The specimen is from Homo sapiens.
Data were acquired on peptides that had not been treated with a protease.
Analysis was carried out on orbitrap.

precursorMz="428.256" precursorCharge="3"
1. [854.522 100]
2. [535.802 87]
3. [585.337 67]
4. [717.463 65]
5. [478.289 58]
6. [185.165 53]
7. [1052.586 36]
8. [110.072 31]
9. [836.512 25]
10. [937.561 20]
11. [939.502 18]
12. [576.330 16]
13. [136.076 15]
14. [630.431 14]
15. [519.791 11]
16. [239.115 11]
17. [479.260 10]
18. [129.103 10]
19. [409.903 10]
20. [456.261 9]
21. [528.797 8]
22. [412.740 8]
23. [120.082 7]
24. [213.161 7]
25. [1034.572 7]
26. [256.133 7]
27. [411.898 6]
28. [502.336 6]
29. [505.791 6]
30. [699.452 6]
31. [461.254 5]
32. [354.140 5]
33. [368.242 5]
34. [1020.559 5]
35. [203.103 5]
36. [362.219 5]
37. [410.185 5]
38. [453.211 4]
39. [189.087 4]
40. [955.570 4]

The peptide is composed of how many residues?
11 residues in total.

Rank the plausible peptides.
LVDTHSKRTLL
Certainty: 99%
Other possibilities: nothing close

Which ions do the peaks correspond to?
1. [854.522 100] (y7)
2. [535.802 87] (y9(2+))
3. [585.337 67] (y10(2+))
4. [717.463 65] (y6)
5. [478.289 58] (y8(2+))
6. [185.165 53] (a2)
7. [1052.586 36] (y9-18)
8. [110.072 31] (immonium H)
9. [836.512 25] (y7-18)
10. [937.561 20] (y8-18)
11. [939.502 18] (none)
12. [576.330 16] (b10(2+))
13. [136.076 15] (none)
14. [630.431 14] (y5)
15. [519.791 11] (b9(2+))
16. [239.115 11] (internal TH)
17. [479.260 10] (none)
18. [129.103 10] (none)
19. [409.903 10] (none)
20. [456.261 9] (none)
21. [528.797 8] (none)
22. [412.740 8] (none)
23. [120.082 7] (none)
24. [213.161 7] (b2)
25. [1034.572 7] (none)
26. [256.133 7] (none)
27. [411.898 6] (none)
28. [502.336 6] (y4)
29. [505.791 6] (none)
30. [699.452 6] (y6-18)
31. [461.254 5] (none)
32. [354.140 5] (internal DTH)
33. [368.242 5] (none)
34. [1020.559 5] (b9-18)
35. [203.103 5] (none)
36. [362.219 5] (none)
37. [410.185 5] (none)
38. [453.211 4] (internal VDTH)
39. [189.087 4] (none)
40. [955.570 4] (y8)